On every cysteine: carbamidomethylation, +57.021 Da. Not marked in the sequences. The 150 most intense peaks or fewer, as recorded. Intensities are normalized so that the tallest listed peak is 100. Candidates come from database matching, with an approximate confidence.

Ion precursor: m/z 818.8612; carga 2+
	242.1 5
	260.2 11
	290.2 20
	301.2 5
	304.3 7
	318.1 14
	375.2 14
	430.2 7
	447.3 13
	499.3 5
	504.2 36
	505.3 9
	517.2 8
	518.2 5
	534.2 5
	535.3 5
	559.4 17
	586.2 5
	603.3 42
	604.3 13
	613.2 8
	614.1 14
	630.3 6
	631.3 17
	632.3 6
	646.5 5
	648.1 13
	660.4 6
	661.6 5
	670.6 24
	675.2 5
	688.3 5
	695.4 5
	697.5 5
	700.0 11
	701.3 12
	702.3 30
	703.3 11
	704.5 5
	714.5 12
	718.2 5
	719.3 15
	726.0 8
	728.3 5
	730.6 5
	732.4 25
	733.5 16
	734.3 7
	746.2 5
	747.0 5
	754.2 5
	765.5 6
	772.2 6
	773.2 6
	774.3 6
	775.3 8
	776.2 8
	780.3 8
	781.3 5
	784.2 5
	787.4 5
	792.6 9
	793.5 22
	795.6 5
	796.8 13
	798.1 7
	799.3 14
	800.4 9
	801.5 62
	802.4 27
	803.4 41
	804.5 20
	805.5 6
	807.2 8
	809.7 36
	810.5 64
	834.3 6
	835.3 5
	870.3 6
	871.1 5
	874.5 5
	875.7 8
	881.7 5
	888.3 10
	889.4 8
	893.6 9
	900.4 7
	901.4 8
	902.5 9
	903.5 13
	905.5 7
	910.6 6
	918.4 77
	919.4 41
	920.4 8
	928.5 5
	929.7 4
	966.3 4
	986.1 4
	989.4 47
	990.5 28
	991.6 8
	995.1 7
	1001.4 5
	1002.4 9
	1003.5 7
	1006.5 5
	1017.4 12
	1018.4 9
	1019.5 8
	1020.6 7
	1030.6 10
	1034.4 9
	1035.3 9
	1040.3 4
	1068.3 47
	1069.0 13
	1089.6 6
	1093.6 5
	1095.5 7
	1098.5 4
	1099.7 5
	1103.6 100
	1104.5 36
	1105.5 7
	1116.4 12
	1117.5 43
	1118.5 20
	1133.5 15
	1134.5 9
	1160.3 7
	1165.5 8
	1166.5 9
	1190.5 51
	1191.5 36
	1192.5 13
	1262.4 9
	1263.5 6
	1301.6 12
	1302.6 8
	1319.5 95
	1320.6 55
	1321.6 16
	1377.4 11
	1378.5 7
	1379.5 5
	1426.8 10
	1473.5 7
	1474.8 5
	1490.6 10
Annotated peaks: 260.2 y2, 375.2 y3, 504.2 y4, 603.3 y5, 732.4 y6, 803.4 y7, 918.4 y8, 989.4 y9, 1103.6 y10, 1190.5 y11, 1319.5 y12, 318.1 b2, 447.3 b3, 534.2 b4, 648.1 b5, 719.3 b6, 834.3 b7, 1034.4 b9, 1133.5 b10, 1262.4 b11, 1377.4 b12, 1490.6 b13, 242.1 y2-H2O, 900.4 y8-H2O, 901.4 y8-NH3, 1301.6 y12-H2O, 630.3 b5-H2O, 631.3 b5-NH3, 701.3 b6-H2O, 702.3 b6-NH3, 888.3 b8-NH3, 1017.4 b9-NH3, 1116.4 b10-NH3, 1473.5 b13-NH3, 290.2 a2, 809.7 precursor-H2O^2, 505.3 y4 M+1, 604.3 y5 M+1, 632.3 b5-NH3 M+1, 703.3 b6-NH3 M+1, 733.5 y6 M+1, 804.5 y7 M+1, 919.4 y8 M+1, 990.5 y9 M+1, 1018.4 b9-NH3 M+1, 1104.5 y10 M+1, 1134.5 b10 M+1, 1191.5 y11 M+1, 1263.5 b11 M+1, 1320.6 y12 M+1, 1378.5 b12 M+1
Assignment: WMESNADAEVEDLK
Confidence in the match: 99%
Modifications: none
Molecular formula: C69H105N17O27S
Precursor mass error: -0.5 ppm
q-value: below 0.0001

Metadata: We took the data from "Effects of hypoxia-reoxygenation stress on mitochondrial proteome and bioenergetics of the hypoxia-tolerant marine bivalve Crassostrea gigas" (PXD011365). The sample was sourced from Magallana gigas. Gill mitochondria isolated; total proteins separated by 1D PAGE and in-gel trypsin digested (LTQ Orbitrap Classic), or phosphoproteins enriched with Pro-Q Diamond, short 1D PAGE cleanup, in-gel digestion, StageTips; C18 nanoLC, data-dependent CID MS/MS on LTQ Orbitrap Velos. Sample details: material: gill mitochondria; extract: phosphoprotein-enriched mitochondrial proteins. Digest: trypsin. Low-resolution MS/MS; allow 0.5 m/z on fragment masses.